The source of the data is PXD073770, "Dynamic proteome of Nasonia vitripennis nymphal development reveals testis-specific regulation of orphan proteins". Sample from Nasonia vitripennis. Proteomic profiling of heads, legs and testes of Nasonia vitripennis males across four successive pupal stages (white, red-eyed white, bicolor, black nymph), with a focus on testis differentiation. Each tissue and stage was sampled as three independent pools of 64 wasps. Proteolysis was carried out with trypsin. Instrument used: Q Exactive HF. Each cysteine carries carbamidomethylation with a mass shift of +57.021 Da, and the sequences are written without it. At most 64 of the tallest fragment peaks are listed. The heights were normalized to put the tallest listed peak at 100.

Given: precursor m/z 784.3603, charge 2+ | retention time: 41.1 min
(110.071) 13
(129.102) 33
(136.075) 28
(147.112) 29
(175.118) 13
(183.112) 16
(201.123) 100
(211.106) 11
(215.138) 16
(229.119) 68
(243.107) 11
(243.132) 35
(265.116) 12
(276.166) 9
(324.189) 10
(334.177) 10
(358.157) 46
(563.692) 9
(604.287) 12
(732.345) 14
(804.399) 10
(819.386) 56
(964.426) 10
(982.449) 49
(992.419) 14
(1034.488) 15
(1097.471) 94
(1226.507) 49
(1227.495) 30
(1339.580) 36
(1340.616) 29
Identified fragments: a_2 201.123, y_9 1097.471, b_2 229.119, y_7 819.386, y_10 1226.507, y_8 982.449, int. LED 358.157, y_11 1339.580, int. LE 243.132, y_1-H2O 129.102, y_1 147.112, imm(Y) 136.075, int. LE-CO 215.138, y_6 732.345, y_5 604.287, b_2-H2O 211.106, b_3-H2O 324.189, b_8 964.426
Leading candidate: EVLEDYSQDNEVK (99%)
Matched intensity: 78% | Measured neutral mass: 1566.706 Da | Residues the ladder does not order: E1-V2, D9-V12